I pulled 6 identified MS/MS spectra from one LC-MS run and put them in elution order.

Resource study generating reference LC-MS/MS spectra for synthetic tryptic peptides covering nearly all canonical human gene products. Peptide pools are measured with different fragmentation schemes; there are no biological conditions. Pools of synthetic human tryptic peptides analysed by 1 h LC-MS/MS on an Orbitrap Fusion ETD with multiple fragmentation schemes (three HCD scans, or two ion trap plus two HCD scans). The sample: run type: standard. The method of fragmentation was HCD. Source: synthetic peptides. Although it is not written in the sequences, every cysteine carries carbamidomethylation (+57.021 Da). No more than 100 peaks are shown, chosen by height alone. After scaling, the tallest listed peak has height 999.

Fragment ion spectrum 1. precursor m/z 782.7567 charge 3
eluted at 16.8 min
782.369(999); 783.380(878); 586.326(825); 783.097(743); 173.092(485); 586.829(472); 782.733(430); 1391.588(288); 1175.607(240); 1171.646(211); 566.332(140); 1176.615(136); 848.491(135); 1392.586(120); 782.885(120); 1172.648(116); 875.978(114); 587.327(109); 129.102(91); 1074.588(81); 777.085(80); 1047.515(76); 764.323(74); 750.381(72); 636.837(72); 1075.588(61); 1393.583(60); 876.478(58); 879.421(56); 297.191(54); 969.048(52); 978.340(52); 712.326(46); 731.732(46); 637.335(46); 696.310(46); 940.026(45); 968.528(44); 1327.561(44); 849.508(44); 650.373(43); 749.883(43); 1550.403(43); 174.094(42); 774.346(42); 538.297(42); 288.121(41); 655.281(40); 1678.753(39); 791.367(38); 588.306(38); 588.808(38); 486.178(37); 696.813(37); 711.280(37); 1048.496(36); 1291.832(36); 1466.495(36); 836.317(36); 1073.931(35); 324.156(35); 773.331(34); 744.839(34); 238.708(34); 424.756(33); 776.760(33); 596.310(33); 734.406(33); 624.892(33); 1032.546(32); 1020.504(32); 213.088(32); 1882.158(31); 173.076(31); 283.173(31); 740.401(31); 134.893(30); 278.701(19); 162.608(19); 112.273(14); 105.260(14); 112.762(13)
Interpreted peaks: 566.332 is y6; 848.491 is y9 +PGK; 424.756 is y9++; 1074.588 is y11 +PE; 1171.646 is y12 +P; 586.326 is y12++; 650.373 is y13++ +K; 734.406 is y15++ +PA; 875.978 is y18++ +GPE; 940.026 is y19++ +K; 968.528 is y20++ +G; 1032.546 is y21++ +Q; 596.310 is b6; 750.381 is b8 +GP; 879.421 is b9 +E; 1047.515 is b11 +PA; 1175.607 is b12 +K; 588.306 is b12++; 636.837 is b13++ +P; 749.883 is b15++ +PE; 129.102 is y1-H2O; 297.191 is y3-H2O; 776.760 is precursor-H2O+++; 777.085 is precursor-NH3+++; 283.173 is int. KGP; 324.156 is int. PEP; 586.829 is y12++ M+1; 587.327 is y12++ M+2; 588.808 is b12++ M+1; 637.335 is b13++ M+1; 876.478 is y18++ M+1; 1075.588 is y11 M+1; 1172.648 is y12 M+1; 1176.615 is b12 M+1
Possible identities:
1. GPQQGKGPEPAKPPEPGKPPGPAK (confidence 0.90)
Molecular formula: C105H168N30O31 | Precursor error: -0.4 ppm | Matched intensity: 40%

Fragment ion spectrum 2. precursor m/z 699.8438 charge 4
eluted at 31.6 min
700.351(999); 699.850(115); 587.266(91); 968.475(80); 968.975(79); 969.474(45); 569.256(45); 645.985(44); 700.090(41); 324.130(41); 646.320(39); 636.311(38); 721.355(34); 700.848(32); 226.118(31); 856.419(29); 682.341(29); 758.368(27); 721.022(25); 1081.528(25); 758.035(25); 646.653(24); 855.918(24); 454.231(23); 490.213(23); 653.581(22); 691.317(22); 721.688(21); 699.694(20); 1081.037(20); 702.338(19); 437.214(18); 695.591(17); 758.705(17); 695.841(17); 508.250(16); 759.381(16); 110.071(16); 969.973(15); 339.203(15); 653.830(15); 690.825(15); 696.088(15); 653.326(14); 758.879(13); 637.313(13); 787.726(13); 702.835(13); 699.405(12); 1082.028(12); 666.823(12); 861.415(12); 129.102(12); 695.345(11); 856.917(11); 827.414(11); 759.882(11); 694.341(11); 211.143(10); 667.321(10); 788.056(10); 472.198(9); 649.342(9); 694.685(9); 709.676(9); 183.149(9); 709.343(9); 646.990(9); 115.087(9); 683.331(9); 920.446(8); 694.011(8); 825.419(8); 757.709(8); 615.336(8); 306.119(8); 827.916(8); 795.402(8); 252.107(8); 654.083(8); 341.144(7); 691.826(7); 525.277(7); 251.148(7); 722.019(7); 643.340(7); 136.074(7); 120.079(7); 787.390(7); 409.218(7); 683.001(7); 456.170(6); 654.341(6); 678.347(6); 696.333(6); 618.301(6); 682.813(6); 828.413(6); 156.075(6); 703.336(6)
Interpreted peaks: 618.301 is y9++; 666.823 is y10++ +P; 702.338 is y11++ +A; 827.414 is y13++ +HL; 855.918 is y14++ +G; 968.475 is y16++ +PQ; 645.985 is y16+++; 1081.037 is y18++ +PQ; 721.022 is y18+++; 787.390 is y20+++ +AQ; 653.326 is y22++++ +HL; 324.130 is b3 +ADH; 437.214 is b4 +L; 508.250 is b5 +A; 636.311 is b6 +Q; 861.415 is b8 +PQ; 759.381 is b21+++; 306.119 is b3-H2O; 409.218 is a4; 695.345 is precursor-H2O++++; 695.591 is precursor-NH3++++; 699.850 is precursor++++; 110.071 is imm H; 637.313 is b6 M+1; 646.320 is y16+++ M+1; 646.653 is y16+++ M+2; 646.990 is y16+++ M+3; 653.581 is y22++++ M+1; 653.830 is y22++++ M+2; 654.083 is y22++++ M+3; 667.321 is y10++ M+1; 695.841 is precursor-NH3++++ M+1; 696.088 is precursor-NH3++++ M+2; 696.333 is precursor-NH3++++ M+3; 702.835 is y11++ M+1; 703.336 is y11++ M+2; 721.355 is y18+++ M+1; 721.688 is y18+++ M+2; 722.019 is y18+++ M+3; 787.726 is y20+++ M+1; 788.056 is y20+++ M+2; 827.916 is y13++ M+1; 828.413 is y13++ M+2; 856.419 is y14++ M+1; 856.917 is y14++ M+2; 968.975 is y16++ M+1; 969.474 is y16++ M+2; 969.973 is y16++ M+3
Possible identities:
1. ADHLAQPQPQGHLAPVLRCGECWR (confidence 0.99)
Molecular formula: C120H186N40O34S2 | Precursor error: -1.3 ppm | Matched intensity: 37%

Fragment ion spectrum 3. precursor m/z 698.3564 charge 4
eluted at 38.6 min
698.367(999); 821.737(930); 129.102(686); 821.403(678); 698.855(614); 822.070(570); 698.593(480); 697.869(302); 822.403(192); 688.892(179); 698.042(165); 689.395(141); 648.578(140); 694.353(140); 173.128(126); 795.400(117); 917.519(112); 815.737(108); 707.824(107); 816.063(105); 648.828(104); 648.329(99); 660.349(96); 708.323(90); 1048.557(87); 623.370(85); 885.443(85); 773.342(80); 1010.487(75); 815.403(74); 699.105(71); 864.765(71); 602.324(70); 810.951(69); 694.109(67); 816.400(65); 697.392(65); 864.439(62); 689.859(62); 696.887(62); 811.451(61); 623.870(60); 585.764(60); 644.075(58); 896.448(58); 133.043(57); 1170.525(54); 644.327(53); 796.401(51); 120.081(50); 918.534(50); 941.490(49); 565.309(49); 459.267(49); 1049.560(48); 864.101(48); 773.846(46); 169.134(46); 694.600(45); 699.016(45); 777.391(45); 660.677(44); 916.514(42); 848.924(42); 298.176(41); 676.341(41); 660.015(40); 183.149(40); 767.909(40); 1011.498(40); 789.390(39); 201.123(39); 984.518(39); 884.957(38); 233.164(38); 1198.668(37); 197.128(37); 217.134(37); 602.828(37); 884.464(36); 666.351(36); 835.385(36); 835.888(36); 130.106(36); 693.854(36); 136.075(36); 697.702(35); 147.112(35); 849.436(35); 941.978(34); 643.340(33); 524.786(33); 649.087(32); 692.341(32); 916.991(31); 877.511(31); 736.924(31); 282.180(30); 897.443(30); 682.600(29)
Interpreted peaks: 147.112 is y1 +K; 565.309 is y4 +FRD; 694.353 is y5 +E; 795.400 is y6 +T; 896.448 is y7 +T; 1010.487 is y8 +N; 1170.525 is y9 +C; 585.764 is y9++; 707.824 is y11++ +PF; 773.342 is y12++ +M; 821.403 is y21+++; 864.101 is y22+++ +K; 648.329 is y22++++; 201.123 is b2 +SL; 623.370 is b12++; 688.892 is b13++ +M; 810.951 is b15++ +PF; 129.102 is y1-H2O; 676.341 is y5-H2O; 777.391 is y6-H2O; 173.128 is a2; 693.854 is precursor-H2O++++; 282.180 is int. PLA; 120.081 is imm F; 133.043 is imm C(cam); 130.106 is y1-H2O M+1; 623.870 is b12++ M+1; 648.578 is y22++++ M+1; 648.828 is y22++++ M+2; 689.395 is b13++ M+1; 694.109 is precursor-H2O++++ M+1; 708.323 is y11++ M+1; 773.846 is y12++ M+1; 796.401 is y6 M+1; 811.451 is b15++ M+1; 821.737 is y21+++ M+1; 822.070 is y21+++ M+2; 822.403 is y21+++ M+3; 864.439 is y22+++ M+1; 897.443 is y7 M+1; 1011.498 is y8 M+1
Possible identities:
1. SLKPLARPPGLDMPFCNTTEFRDK (confidence 0.99)
Molecular formula: C123H196N34O36S2 | Precursor error: -1.0 ppm | Matched intensity: 52%

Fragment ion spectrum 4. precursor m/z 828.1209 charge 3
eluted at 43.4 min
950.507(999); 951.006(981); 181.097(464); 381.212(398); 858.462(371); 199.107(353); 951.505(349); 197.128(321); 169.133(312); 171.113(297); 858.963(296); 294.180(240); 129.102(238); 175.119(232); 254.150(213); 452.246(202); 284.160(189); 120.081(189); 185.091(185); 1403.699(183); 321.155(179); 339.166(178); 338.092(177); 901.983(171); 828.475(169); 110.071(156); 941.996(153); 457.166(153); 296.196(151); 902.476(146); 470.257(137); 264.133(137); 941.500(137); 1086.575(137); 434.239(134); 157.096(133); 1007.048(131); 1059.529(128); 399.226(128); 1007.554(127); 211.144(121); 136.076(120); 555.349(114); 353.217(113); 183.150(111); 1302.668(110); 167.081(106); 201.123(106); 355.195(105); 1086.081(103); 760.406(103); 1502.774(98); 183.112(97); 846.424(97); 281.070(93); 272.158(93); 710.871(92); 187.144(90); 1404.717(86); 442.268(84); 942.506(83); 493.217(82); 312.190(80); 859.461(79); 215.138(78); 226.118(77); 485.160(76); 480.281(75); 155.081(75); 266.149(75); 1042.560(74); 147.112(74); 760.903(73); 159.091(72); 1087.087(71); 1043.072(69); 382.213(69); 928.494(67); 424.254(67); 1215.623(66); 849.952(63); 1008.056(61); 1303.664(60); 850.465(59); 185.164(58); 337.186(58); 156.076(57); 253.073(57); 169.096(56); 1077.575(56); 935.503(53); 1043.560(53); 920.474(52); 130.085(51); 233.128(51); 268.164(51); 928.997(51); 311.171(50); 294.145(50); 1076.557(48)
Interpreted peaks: 175.119 is y1 +R; 493.217 is y4 +CAS; 1076.557 is y9; 710.871 is y13++; 760.406 is y14++ +V; 858.462 is y16++ +PV; 901.983 is y17++ +S; 950.507 is y18++ +P; 1007.048 is y19++ +L; 1042.560 is y20++ +A; 1086.081 is y21++ +S; 199.107 is b2 +PT; 312.190 is b3 +L; 399.226 is b4 +S; 470.257 is b5 +A; 846.424 is y7-NH3; 1059.529 is y9-NH3; 1215.623 is y11-NH3; 1302.668 is y12-NH3; 1403.699 is y13-NH3; 1502.774 is y14-NH3; 849.952 is y16-NH3++; 941.500 is y18-H2O++; 1077.575 is y21-NH3++; 181.097 is b2-H2O; 294.180 is b3-H2O; 381.212 is b4-H2O; 452.246 is b5-H2O; 171.113 is a2; 442.268 is a5; 129.102 is int. GV-CO; 157.096 is int. GV; 167.081 is int. PS-H2O; 169.133 is int. PV-CO; 183.112 is int. LS-H2O; 183.150 is int. LP-CO; 185.091 is int. PS; 187.144 is int. TL-CO; 197.128 is int. PV; 201.123 is int. LS; 211.144 is int. LP; 215.138 is int. TL; 254.150 is int. LSA-H2O; 266.149 is int. SPV-H2O; 272.158 is int. LSA; 284.160 is int. SPV; 296.196 is int. PVV; 480.281 is int. PSPVV; 382.213 is b4-H2O M+1; 760.903 is y14++ M+1; 858.963 is y16++ M+1; 859.461 is y16++ M+2; 941.996 is y18-H2O++ M+1; 951.006 is y18++ M+1; 951.505 is y18++ M+2; 1007.554 is y19++ M+1; 1008.056 is y19++ M+2; 1086.575 is y21++ M+1; 1303.664 is y12-NH3 M+1
Possible identities:
1. PTLSALPSPVVTSGVNVTLRCASR (confidence 0.99)
Molecular formula: C106H184N32O34S | Precursor error: +1.4 ppm | Matched intensity: 74%

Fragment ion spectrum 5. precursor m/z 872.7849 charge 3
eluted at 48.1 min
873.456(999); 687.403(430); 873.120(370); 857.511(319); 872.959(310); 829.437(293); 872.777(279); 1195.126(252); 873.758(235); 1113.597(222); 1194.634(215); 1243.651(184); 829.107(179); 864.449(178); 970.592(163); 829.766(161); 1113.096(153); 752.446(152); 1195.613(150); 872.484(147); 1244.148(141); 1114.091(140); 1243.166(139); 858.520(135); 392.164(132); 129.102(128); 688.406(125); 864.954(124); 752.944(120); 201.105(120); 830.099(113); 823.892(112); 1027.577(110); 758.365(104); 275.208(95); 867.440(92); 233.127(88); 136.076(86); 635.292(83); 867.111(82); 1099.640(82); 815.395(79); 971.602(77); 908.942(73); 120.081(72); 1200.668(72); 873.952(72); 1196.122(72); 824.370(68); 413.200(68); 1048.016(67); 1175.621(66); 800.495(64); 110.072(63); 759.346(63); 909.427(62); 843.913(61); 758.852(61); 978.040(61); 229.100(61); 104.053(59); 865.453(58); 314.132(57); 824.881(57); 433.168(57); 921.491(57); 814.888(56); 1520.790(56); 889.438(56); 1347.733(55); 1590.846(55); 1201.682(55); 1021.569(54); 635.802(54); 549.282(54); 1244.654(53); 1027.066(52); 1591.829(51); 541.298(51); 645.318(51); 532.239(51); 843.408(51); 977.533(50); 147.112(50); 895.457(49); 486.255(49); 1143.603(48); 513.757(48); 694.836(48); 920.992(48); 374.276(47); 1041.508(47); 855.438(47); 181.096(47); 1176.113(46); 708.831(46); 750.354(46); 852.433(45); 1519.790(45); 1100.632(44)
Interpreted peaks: 147.112 is y1 +K; 275.208 is y2 +K; 374.276 is y3 +V; 687.403 is y6 +PSE; 800.495 is y7 +L; 857.511 is y8 +G; 970.592 is y9 +L; 1099.640 is y10 +E; 1200.668 is y11 +T; 1347.733 is y12 +F; 1519.790 is y14 +GD; 1590.846 is y15 +A; 864.449 is y16++ +H; 920.992 is y17++ +I; 977.533 is y18++ +L; 1027.066 is y19++ +V; 1113.096 is y21++ +GD; 1194.634 is y22++ +Y; 1243.166 is y23++ +P; 829.107 is y23+++; 229.100 is b2 +MP; 392.164 is b3 +Y; 889.438 is b8; 513.757 is b9++ +H; 549.282 is b10++ +A; 635.292 is b12++ +GD; 708.831 is b13++ +F; 759.346 is b14++ +T; 823.892 is b15++ +E; 908.942 is b17++ +LG; 129.102 is y1-H2O; 855.438 is y16-H2O++; 758.365 is b7-H2O; 750.354 is b14-H2O++; 814.888 is b15-H2O++; 201.105 is a2; 867.111 is precursor-NH3+++; 872.777 is precursor+++; 314.132 is int. PSE; 413.200 is int. PSEV; 433.168 is int. PYGD; 532.239 is int. PYGDV; 541.298 is int. PSEVK; 104.053 is imm M; 110.072 is imm H; 120.081 is imm F; 136.076 is imm Y; 688.406 is y6 M+1; 815.395 is b15-H2O++ M+1; 829.437 is y23+++ M+1; 829.766 is y23+++ M+2; 830.099 is y23+++ M+3; 858.520 is y8 M+1; 864.954 is y16++ M+1; 865.453 is y16++ M+2; 867.440 is precursor-NH3+++ M+1; 921.491 is y17++ M+1; 971.602 is y9 M+1; 978.040 is y18++ M+1; 1113.597 is y21++ M+1; 1114.091 is y21++ M+2; 1195.126 is y22++ M+1; 1201.682 is y11 M+1; 1520.790 is y14 M+1
Possible identities:
1. MPYGDVLIHAGDFTELGLPSEVKK (confidence 0.99)
Molecular formula: C119H186N28O36S | Precursor error: +0.9 ppm | Matched intensity: 61%

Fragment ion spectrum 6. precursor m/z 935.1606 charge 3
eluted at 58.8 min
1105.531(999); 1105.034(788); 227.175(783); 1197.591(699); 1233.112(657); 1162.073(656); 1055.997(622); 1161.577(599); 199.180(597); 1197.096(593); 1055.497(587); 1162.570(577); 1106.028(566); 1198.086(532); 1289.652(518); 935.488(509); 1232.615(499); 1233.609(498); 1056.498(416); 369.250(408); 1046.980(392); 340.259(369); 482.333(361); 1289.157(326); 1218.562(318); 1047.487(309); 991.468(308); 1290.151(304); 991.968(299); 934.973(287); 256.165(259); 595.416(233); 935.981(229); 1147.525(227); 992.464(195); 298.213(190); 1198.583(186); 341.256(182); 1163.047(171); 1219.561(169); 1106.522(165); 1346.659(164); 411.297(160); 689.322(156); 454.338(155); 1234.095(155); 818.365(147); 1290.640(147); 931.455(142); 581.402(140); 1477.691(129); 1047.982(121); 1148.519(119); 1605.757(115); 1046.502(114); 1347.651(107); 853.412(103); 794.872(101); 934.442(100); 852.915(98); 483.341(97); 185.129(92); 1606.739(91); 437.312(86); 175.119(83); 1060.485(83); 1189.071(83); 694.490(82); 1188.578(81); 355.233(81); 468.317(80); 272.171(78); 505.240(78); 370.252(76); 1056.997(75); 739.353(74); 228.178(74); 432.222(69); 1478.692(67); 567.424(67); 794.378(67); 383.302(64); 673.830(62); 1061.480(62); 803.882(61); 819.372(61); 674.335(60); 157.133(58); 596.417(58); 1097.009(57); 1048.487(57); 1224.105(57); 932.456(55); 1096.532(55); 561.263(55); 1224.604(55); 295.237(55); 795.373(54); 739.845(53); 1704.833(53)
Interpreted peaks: 175.119 is y1 +R; 432.222 is y3 +QE; 561.263 is y4 +E; 689.322 is y5 +Q; 818.365 is y6 +E; 931.455 is y7 +L; 1060.485 is y8 +E; 1147.525 is y9 +S; 1218.562 is y10 +A; 1346.659 is y11 +K; 673.830 is y11++; 1477.691 is y12 +M; 739.353 is y12++; 1605.757 is y13 +Q; 1704.833 is y14 +V; 852.915 is y14++; 991.468 is y16++ +NY; 1055.497 is y17++ +Q; 1105.034 is y18++ +V; 1161.577 is y19++ +L; 1197.096 is y20++ +A; 1232.615 is y21++ +A; 1289.157 is y22++ +L; 227.175 is b2 +LL; 340.259 is b3 +L; 411.297 is b4 +A; 482.333 is b5 +A; 595.416 is b6 +L; 694.490 is b7 +V; 794.378 is y13-H2O++; 794.872 is y13-NH3++; 1046.502 is y17-H2O++; 1046.980 is y17-NH3++; 1096.532 is y18-NH3++; 1188.578 is y20-NH3++; 1224.105 is y21-NH3++; 199.180 is a2; 383.302 is a4; 454.338 is a5; 567.424 is a6; 157.133 is int. LA-CO; 185.129 is int. LA; 256.165 is int. LAA; 298.213 is int. LLA; 355.233 is int. AALV; 369.250 is int. LLAA; 505.240 is int. VQNY; 228.178 is b2 M+1; 370.252 is int. LLAA M+1; 483.341 is b5 M+1; 596.417 is b6 M+1; 674.335 is y11++ M+1; 795.373 is y13-NH3++ M+1; 819.372 is y6 M+1; 853.412 is y14++ M+1; 932.456 is y7 M+1; 991.968 is y16++ M+1; 992.464 is y16++ M+2; 1047.487 is y17-NH3++ M+1; 1047.982 is y17-NH3++ M+2; 1048.487 is y17-NH3++ M+3; 1055.997 is y17++ M+1; 1056.498 is y17++ M+2; 1056.997 is y17++ M+3; 1061.480 is y8 M+1; 1105.531 is y18++ M+1; 1106.028 is y18++ M+2; 1106.522 is y18++ M+3; 1148.519 is y9 M+1; 1162.073 is y19++ M+1; 1162.570 is y19++ M+2; 1189.071 is y20-NH3++ M+1; 1197.591 is y20++ M+1; 1198.086 is y20++ M+2; 1198.583 is y20++ M+3; 1219.561 is y10 M+1; 1224.604 is y21-NH3++ M+1; 1233.112 is y21++ M+1; 1233.609 is y21++ M+2; 1289.652 is y22++ M+1; 1290.151 is y22++ M+2; 1478.692 is y12 M+1
Possible identities:
1. LLLAALVQNYVQMKASELEQEQER (confidence 0.99)
Molecular formula: C122H203N33O40S | Precursor error: +0.5 ppm | Matched intensity: 89%